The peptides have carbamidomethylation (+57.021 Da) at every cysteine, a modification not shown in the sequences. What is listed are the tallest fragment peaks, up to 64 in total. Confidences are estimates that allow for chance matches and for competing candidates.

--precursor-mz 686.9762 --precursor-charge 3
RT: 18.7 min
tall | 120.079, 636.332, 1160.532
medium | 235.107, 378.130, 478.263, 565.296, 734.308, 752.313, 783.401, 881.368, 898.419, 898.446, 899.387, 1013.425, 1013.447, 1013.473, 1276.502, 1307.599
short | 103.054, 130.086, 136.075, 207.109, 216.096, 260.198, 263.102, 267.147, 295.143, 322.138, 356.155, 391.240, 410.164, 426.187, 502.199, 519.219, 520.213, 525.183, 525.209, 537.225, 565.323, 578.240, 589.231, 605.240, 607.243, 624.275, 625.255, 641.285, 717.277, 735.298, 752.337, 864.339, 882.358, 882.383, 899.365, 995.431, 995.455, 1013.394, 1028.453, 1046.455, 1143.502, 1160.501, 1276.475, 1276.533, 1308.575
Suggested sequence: YASSQSQFFDDFASSMIK [99%]
PTMs: none
Formula: C92H131N21O31S
Calculated mass: 2057.9041 Da
Explained intensity: 70%
Order taken from the database: Y1-A2, S4-Q5, S6-Q7, I17-K18
Ions assigned: immonium F at 120.079, y(1)-NH3 at 130.086, immonium Y at 136.075, a(2) at 207.109, SQ internal at 216.096, b(2) at 235.107, y(2) at 260.198, FD internal at 263.102, FF-CO internal at 267.147, FF internal at 295.143, b(3) at 322.138, FDD internal at 378.130, y(3) at 391.240, y(4) at 478.263, b(5)-H2O at 519.219, b(5)-NH3 at 520.213, b(5) at 537.225, y(5) at 565.296, b(6)-NH3 at 607.243, y(6) at 636.332, b(7)-H2O at 734.308, b(7)-NH3 at 735.298, b(7) at 752.313, y(7) at 783.401, b(8)-H2O at 881.368, b(8)-NH3 at 882.358, y(8) at 898.446, b(8) at 899.387, y(9)-H2O at 995.455, y(9) at 1013.473, b(9)-H2O at 1028.453, b(9) at 1046.455, y(10)-NH3 at 1143.502, y(10) at 1160.532, b(11) at 1276.502, y(11) at 1307.599

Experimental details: Protein cleavage by trypsin. MS used: TripleTOF 5600.